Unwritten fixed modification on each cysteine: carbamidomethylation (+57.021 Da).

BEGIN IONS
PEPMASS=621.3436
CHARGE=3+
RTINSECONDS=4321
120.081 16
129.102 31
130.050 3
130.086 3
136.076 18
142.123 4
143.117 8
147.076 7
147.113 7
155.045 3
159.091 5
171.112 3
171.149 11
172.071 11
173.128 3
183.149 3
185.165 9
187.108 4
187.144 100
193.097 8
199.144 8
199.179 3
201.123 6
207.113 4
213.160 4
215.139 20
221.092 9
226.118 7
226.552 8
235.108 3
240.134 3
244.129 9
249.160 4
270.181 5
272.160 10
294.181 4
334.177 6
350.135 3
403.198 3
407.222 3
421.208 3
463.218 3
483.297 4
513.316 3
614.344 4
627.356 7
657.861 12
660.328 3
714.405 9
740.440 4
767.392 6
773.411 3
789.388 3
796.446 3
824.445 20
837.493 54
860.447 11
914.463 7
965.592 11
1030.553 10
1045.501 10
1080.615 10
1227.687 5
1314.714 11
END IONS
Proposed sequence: TIGYISFDKPINGLRPA (99%)
Modifications: none
Chemical formula: C86H136N22O24
Precursor mass error: -0.4 ppm
Backbone bonds with an ion: 12 of 16
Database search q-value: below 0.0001
Taxon: Fervidobacterium pennivorans
Termini: one end was not made by the enzyme
Order taken from the database: T1-I2, G13-R15, P16-A17
Peak assignments: 120.081: imm F; 136.076: imm Y; 143.117: int. IG-CO; 171.112: int. IG; 172.071: int. NG; 173.128: int. IS-CO; 187.108: y2; 187.144: a2; 193.097: int. GY-CO; 201.123: int. IS; 207.113: int. SF-CO; 215.139: b2; 221.092: int. GY; 235.108: int. SF; 244.129: int. DK; 272.160: b3; 334.177: int. IGY; 350.135: int. SFD; 421.208: int. GYIS; 463.218: int. ISFD; 483.297: y9²⁺; 513.316: y5; 614.344: y11²⁺; 627.356: y6; 657.861: y12²⁺; 714.405: y13²⁺; 740.440: y7; 824.445: y15²⁺; 837.493: y8; 965.592: y9; 1080.615: y10; 1227.687: y11; 1314.714: y12

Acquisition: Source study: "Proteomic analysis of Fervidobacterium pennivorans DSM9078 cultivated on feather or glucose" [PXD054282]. The sample derives from Fervidobacterium pennivorans DSM 9078. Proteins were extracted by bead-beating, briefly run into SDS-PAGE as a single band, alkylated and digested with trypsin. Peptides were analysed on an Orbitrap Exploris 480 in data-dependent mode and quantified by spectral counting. Experimental condition: strain: DSM 9078; genome: CP003260. The sample was digested using trypsin. The mass spectrometer was Orbitrap Exploris 480.